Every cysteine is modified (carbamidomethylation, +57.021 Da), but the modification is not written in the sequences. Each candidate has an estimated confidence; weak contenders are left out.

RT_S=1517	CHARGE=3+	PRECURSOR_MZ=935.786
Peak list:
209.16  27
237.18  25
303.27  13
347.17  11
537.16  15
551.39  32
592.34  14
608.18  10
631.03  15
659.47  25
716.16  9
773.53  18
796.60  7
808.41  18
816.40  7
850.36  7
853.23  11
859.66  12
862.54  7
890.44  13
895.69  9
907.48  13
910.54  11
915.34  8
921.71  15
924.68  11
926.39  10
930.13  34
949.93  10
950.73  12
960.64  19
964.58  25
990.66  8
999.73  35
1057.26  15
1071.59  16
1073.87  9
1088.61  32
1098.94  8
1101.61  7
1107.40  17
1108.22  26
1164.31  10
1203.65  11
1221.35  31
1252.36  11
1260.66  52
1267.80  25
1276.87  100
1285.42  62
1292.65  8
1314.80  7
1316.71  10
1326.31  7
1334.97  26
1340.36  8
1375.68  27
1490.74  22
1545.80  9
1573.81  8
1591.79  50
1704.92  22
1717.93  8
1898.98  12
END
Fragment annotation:
209.16	a2
237.18	b2
303.27	y2
347.17	b6++ or b3-H2O
551.39	b10++
592.34	b5
608.18	b11++
631.03	y11++
659.47	y5
716.16	b13++
773.53	b14++
796.60	y14++
808.41	b7
850.36	b16-H2O++
853.23	y15++
859.66	b16++
890.44	b8-NH3 or y24+++
907.48	b8
921.71	y16++
930.13	p-H2O+++
949.93	y17++
960.64	y8
964.58	b9
990.66	y18-H2O++
999.73	y18++
1057.26	y19++
1071.59	y9-NH3
1073.87	b20++
1088.61	y9
1101.61	b10
1107.40	y20++
1164.31	y21++
1203.65	y10
1221.35	y22++
1252.36	b23++
1260.66	y11
1285.42	y23++
1334.97	y24++
1375.68	y12
1490.74	y13
1545.80	b14
1573.81	y14-H2O
1591.79	y14
1704.92	y15
1717.93	b16
1898.98	y17
Peptide matches:
1) HVQNITDVGHLTDDGDQGEDKVEKR: 0.99
PTMs: none
Explained intensity: 75%
Bonds covered: 19 of 24
Order not shown by the fragments: G18-D20, K21-E23, K24-R25

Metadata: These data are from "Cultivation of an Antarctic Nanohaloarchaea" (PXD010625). Recorded for this sample: run type: fraction series; organism: Candidatus Nanohaloarchaeum antarcticus with Halorubrum lacusprofundi (enrichment co-culture); material: cells (whole cell protein extract); extract: SDS-PAGE gel slice, in-gel trypsin digest; fraction: gel slice 52-95 kDa. Proteolytic enzyme: trypsin. The spectra were recorded on Orbitrap Fusion Lumos. MS2 resolution: low (0.5 m/z tolerance).